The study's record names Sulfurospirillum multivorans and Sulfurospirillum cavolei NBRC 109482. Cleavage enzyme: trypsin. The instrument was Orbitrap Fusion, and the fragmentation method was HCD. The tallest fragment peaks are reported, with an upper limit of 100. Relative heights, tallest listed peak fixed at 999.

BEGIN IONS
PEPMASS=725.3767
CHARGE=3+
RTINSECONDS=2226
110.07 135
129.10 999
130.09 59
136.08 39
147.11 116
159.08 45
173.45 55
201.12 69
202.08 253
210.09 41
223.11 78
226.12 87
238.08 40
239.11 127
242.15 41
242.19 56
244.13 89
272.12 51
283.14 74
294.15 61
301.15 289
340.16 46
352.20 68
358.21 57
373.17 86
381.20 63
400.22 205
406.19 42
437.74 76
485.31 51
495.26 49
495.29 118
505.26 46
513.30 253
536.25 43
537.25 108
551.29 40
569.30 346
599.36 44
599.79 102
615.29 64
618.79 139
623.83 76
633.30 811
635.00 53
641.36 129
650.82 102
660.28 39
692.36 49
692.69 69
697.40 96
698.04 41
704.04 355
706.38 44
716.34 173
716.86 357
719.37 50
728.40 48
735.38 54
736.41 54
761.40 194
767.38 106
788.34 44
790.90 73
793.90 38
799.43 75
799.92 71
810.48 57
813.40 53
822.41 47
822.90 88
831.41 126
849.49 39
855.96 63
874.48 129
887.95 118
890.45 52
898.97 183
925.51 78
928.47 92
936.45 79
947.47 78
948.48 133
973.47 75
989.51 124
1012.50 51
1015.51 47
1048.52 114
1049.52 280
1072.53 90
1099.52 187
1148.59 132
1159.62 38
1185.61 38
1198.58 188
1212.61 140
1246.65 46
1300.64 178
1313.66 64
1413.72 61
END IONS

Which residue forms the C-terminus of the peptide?
K, lysine.

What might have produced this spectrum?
{"VGDKIQSAESGLDIKPGNAM[Oxidation]K": "very high"}

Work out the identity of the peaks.
129.10 -> a2 | 130.09 -> y1-NH3 | 147.11 -> y1 | 159.08 -> internal SA | 242.15 -> internal IQ | 242.19 -> internal KI | 244.13 -> a3 | 272.12 -> b3 | 294.15 -> y2 | 301.15 -> internal GDK | 340.16 -> internal PGNA | 373.17 -> internal SGLD | 381.20 -> y7^2 | 400.22 -> b4 | 437.74 -> y8^2 | 485.31 -> a5 | 495.26 -> y9^2 | 495.29 -> b5-H2O | 513.30 -> b5 | 536.25 -> y5 | 569.30 -> y6-CH4SO | 623.83 -> y12^2 | 633.30 -> y6 | 635.00 -> y18^3 | 641.36 -> b6 | 650.82 -> b13^2 | 692.36 -> y20^3 | 692.69 -> y20^3 iso1 | 697.40 -> y7-CH4SO | 704.04 -> prec-CH4SO^3 | 719.37 -> prec-H2O^3 | 728.40 -> b7 | 735.38 -> y15-CH4SO^2 | 761.40 -> y7 | 767.38 -> y15^2 | 799.43 -> b8 | 810.48 -> y8-CH4SO | 822.41 -> y16-H2O^2 | 822.90 -> y16-NH3^2 | 831.41 -> y16^2 | 855.96 -> y17-CH4SO^2 | 874.48 -> y8 | 887.95 -> y17^2 | 925.51 -> y9-CH4SO | 928.47 -> b9 | 989.51 -> y9 | 1015.51 -> b10 | 1072.53 -> b11 | 1159.62 -> y11 | 1185.61 -> b12 | 1246.65 -> y12 | 1300.64 -> b13 | 1413.72 -> b14